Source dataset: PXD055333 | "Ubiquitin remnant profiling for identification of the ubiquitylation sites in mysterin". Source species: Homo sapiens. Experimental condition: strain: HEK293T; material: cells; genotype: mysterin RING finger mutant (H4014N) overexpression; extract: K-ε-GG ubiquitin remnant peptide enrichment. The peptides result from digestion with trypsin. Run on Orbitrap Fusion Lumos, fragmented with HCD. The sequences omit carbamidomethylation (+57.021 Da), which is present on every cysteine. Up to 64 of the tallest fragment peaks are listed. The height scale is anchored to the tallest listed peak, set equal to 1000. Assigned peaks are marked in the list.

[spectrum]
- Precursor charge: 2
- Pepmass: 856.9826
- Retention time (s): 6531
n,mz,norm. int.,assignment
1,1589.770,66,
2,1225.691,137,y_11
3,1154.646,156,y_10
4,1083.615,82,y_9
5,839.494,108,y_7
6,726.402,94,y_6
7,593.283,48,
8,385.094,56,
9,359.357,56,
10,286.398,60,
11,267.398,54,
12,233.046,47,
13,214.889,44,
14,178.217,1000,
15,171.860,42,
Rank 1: LSSSLAAMLIGILHMR [probable]
Matched intensity: 28%
Bond coverage: 5 of 15
From protein: Testis-expressed protein 10 (TEX10, Q9NXF1)
Location: 645-660
Observed mass: 1711.951 Da
Order not shown by the fragments: L1-L5, M8-L9, G11-R16